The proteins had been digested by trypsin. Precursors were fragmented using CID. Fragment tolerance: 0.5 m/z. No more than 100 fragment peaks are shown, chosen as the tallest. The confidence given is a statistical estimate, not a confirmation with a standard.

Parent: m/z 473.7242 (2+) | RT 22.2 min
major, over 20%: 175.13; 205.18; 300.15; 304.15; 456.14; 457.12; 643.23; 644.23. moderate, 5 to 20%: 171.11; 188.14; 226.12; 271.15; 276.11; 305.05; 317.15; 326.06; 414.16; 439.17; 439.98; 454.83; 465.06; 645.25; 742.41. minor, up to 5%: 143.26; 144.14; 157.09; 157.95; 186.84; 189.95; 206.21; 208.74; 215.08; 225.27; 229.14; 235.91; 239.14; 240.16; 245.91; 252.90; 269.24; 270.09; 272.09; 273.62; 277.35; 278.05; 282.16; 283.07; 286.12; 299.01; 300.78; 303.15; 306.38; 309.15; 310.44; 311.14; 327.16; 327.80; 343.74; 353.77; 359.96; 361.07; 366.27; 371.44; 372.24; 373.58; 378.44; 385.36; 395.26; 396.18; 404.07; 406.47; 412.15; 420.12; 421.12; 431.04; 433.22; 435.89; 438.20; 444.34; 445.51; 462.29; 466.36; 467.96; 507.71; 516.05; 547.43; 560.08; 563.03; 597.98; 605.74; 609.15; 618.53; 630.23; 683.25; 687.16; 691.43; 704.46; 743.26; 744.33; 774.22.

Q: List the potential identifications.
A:
1) GM[Oxidation]VPDQAGR, 0.95

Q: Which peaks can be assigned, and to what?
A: 175.13 -> y1; 205.18 -> b2; 276.11 -> a3; 303.15 -> y3; 304.15 -> b3; 414.16 -> y4-NH3; 465.06 -> precursor-H2O++; 643.23 -> y6; 742.41 -> y7; 743.26 -> y7 isotope

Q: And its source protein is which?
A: Galectin (Lgals7, Q9CRB1), residues 24 to 32.

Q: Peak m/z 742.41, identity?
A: m/z 742.41 is labelled y7, which refers to the last 7 residues (VPDQAGR), charge 1+.